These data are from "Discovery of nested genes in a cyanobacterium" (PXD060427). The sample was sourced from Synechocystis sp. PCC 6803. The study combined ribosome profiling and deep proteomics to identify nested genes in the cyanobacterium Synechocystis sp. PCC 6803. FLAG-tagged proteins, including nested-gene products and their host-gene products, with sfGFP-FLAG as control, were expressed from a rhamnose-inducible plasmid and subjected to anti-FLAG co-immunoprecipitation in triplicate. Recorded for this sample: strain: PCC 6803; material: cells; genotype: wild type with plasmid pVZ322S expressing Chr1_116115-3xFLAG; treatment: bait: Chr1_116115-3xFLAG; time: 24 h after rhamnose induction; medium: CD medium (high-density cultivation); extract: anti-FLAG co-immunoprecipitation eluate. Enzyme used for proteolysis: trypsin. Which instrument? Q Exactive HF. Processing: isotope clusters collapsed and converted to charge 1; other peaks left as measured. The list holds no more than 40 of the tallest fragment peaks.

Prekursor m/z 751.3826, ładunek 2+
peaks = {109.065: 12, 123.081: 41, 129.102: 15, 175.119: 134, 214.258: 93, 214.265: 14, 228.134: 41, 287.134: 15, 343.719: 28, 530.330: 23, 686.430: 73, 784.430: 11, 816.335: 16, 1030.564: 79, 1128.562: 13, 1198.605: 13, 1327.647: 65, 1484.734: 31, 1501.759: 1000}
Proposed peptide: LNEDTQDRLIER, probability 99%
Theoretical neutral mass: 1500.7532 Da
Precursor error: -1.7 ppm
Matched intensity: 86%
Bonds covered: 6 of 11
Order taken from the database: L1-N2, E3-D4, T5-D7
Marked peaks:
175.119 → y1
530.330 → y4
686.430 → y5
1030.564 → y8
228.134 → b2
816.335 → b7
1198.605 → b10
1327.647 → b11
287.134 → y2-NH3
784.430 → y6-NH3
1128.562 → y9-NH3
1501.759 → precursor